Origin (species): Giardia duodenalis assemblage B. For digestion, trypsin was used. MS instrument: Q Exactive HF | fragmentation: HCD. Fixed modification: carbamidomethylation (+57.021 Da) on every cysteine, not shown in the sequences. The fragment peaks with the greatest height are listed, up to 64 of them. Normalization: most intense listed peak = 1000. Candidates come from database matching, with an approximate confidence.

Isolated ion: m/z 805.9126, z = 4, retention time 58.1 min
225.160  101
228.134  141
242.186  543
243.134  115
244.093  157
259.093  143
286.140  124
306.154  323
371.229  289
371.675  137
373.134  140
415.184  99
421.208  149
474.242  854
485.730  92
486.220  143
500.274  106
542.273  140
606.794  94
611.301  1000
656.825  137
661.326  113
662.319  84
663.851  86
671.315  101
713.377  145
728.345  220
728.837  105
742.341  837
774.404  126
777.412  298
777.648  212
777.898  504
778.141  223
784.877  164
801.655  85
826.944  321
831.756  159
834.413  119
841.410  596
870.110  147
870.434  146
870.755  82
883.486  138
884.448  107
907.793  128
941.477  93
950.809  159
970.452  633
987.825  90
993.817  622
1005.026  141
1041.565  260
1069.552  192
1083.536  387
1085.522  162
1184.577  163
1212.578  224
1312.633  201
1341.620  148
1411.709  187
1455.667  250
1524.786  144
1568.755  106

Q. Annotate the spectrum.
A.
474.24 y4
611.30 y5
306.15 y5++
742.34 y6
371.68 y6++
841.41 y7
421.21 y7++
970.45 y8
485.73 y8++
1083.54 y9
542.27 y9++
1212.58 y10
606.79 y10++
1341.62 y11
671.32 y11++
1455.67 y12
1568.76 y13
784.88 y13++
834.41 y14++
831.76 y21+++
907.79 y23+++
950.81 y24+++
993.82 y25+++
242.19 b2
371.23 b3
500.27 b4
663.85 b11++
713.38 b12++
777.41 b13++
826.94 b14++
883.49 b15++
1005.03 b17++
1069.55 b18++
225.16 b2-NH3
801.66 precursor-NH3++++
228.13 VQ internal
243.13 EL internal
244.09 NE internal
259.09 EE internal
373.13 NEE internal
486.22 EEVQ internal

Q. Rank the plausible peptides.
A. {"LKEELDALREEVQVLNEELEVMHGQNR": "secure, 99%"}

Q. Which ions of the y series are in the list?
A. y4, y5, y6, y7, y8, y9, y10, y11, y12, y13, y14, y21, y23, y24 and y25.

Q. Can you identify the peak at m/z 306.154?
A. The ion y5++ accounts for m/z 306.154: the last 5 residues (HGQNR), charge 2+.

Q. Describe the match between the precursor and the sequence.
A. Against the calculated m/z of 805.9121, the error is +0.6 ppm.